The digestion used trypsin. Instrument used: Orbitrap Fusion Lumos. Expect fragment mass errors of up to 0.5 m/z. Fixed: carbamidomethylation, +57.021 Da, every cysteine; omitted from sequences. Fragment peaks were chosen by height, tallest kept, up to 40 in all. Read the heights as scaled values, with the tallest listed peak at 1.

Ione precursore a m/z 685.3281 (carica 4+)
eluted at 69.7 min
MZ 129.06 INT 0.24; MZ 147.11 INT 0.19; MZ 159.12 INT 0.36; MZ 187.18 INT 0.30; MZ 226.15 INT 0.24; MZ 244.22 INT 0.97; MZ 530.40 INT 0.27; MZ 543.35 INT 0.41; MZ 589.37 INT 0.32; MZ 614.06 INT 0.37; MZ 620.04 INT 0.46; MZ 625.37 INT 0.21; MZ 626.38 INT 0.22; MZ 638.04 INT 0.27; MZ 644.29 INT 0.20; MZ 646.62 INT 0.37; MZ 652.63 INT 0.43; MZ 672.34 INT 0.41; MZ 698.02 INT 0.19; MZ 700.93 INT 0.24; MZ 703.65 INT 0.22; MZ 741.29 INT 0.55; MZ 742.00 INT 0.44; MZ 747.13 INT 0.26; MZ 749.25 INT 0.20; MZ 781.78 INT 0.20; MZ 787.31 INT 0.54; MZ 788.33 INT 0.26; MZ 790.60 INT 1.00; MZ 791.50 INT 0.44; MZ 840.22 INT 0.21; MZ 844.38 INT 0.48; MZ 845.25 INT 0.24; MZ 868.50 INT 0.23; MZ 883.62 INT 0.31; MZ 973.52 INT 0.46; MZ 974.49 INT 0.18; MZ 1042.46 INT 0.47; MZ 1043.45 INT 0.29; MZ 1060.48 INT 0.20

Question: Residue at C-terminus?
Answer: Lysine (K).

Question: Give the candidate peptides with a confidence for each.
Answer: RANSNEDGESVSSIQES(+79.97)PKISAQPK (fairly confident)

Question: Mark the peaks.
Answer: 147.11 [y1], 244.22 [y2], 530.40 [y5], 868.50 [y8], 703.65 [y12(2+)], 747.13 [y13(2+)], 790.60 [y14(2+)], 840.22 [y15(2+)], 883.62 [y16(2+)], 589.37 [y16(3+)], 543.35 [b5], 672.34 [b6], 787.31 [b7], 844.38 [b8], 973.52 [b9], 1060.48 [b10], 226.15 [y2-18], 625.37 [y6-18], 626.38 [y6-17], 698.02 [y13-98(2+)], 1042.46 [b10-18], 644.29 [a6], 129.06 [y1-18 or a1], 788.33 [b7 isotope], 845.25 [b8 isotope], 974.49 [b9 isotope]